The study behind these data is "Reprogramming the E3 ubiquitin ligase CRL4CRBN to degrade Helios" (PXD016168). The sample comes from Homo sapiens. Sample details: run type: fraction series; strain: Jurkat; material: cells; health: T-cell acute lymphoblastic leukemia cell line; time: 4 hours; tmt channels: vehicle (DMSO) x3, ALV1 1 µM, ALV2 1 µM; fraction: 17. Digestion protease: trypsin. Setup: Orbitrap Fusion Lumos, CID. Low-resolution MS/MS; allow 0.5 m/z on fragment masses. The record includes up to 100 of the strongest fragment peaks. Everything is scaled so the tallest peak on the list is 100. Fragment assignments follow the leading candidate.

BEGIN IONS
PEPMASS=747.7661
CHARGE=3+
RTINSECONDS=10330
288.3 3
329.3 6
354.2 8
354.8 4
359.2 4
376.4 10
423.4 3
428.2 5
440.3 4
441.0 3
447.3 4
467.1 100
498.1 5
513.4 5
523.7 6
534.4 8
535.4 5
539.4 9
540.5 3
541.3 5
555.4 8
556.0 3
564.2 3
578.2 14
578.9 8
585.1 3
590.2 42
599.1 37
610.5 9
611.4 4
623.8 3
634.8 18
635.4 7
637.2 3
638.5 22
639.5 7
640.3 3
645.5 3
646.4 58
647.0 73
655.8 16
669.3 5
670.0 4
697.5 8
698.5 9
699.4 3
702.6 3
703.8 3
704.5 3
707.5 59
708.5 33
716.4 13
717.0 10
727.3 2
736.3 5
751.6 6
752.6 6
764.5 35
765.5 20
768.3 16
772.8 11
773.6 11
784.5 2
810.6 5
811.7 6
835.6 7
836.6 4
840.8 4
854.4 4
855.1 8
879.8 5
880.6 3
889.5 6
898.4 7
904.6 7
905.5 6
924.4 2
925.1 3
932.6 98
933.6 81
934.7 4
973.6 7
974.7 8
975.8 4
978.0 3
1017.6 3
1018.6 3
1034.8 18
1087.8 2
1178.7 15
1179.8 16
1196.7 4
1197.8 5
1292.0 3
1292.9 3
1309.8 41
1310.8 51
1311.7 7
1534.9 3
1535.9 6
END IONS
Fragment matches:
y2	288.3
b1	329.3
y6++	354.2
b5++	376.4
y9++	467.1
y4	513.4
b3	539.4
b3 isotope	540.5
b9-H2O++	590.2
b9++	599.1
y5	610.5
y5 isotope	611.4
b4	638.5
b4 isotope	639.5
b10-H2O++	646.4
b10++	655.8
y6	707.5
y6 isotope	708.5
b5	751.6
y7	764.5
y7 isotope	765.5
b13++	768.3
y8	835.6
y8 isotope	836.6
b6	879.8
b6 isotope	880.6
y9	932.6
b9-H2O	1178.7
b9	1196.7
b10	1309.8
b13	1534.9
Possible sequences: {"[TMT6plex]-VPIVIQDDSLPAGPPPQIR": 0.99}
PTMs: a TMT 6/10/11-plex tag on the N-terminus
Matched intensity: 54%
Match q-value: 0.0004
Organism: Homo sapiens